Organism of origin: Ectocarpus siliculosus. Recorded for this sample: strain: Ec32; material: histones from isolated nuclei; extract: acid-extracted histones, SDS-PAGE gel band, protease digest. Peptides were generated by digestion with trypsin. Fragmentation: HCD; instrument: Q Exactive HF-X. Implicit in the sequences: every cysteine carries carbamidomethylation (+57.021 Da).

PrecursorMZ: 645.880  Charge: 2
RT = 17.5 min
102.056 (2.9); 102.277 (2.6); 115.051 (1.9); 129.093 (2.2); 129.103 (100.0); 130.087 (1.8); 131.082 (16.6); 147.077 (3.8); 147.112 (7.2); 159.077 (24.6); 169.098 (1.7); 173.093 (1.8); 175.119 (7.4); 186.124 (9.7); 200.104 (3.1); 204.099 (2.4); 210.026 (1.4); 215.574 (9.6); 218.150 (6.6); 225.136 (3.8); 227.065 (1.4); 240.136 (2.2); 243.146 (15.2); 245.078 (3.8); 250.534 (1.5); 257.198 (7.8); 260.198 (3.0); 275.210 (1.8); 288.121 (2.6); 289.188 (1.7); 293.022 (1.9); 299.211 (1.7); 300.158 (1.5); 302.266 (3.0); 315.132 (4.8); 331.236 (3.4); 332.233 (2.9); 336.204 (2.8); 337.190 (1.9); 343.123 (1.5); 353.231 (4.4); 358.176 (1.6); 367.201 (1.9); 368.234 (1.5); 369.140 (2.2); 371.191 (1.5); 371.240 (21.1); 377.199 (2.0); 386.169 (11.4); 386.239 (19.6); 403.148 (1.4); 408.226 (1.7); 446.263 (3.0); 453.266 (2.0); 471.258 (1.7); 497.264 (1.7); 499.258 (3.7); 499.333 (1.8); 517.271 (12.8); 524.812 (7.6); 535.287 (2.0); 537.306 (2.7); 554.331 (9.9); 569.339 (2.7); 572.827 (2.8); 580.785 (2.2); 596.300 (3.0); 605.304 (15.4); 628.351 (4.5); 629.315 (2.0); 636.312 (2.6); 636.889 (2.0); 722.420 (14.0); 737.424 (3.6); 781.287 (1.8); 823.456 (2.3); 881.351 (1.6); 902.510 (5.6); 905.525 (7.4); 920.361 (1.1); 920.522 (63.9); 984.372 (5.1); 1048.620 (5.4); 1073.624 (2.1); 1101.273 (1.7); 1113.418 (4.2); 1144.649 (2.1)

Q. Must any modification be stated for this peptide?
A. Modifications to report: none.

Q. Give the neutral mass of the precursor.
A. By the relation M = (m/z − 1.00728) × 2, M is 1289.745 Da.

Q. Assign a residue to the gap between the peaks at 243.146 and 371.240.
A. The step is 128.094; lysine (K) has residue mass 128.095 and matches it.

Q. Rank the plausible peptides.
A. GGKKPTPAPAPAAK (prob. 99%)

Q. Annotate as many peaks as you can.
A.
| m/z | ion |
|---|---|
| 147.11 | y1 |
| 218.15 | y2 |
| 289.19 | y3 |
| 386.24 | y4 |
| 554.33 | y6 |
| 722.42 | y8 |
| 823.46 | y9 |
| 920.52 | y10 |
| 1048.62 | y11 |
| 524.81 | y11^2+ |
| 115.05 | b2 |
| 243.15 | b3 |
| 371.24 | b4 |
| 569.34 | b6 |
| 737.42 | b8 |
| 905.53 | b10 |
| 453.27 | b10^2+ |
| 1073.62 | b12 |
| 537.31 | b12^2+ |
| 1144.65 | b13 |
| 572.83 | b13^2+ |
| 129.10 | y1-H2O |
| 130.09 | y1-NH3 |
| 902.51 | y10-H2O |
| 225.14 | b3-H2O |
| 353.23 | b4-H2O |
| 240.14 | internal APA |
| 337.19 | internal PAPA |
| 408.23 | internal PAPAA |
| 535.29 | internal PTPAPA |

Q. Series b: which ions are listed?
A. b2, b3, b4, b6, b8, b10, b12 and b13.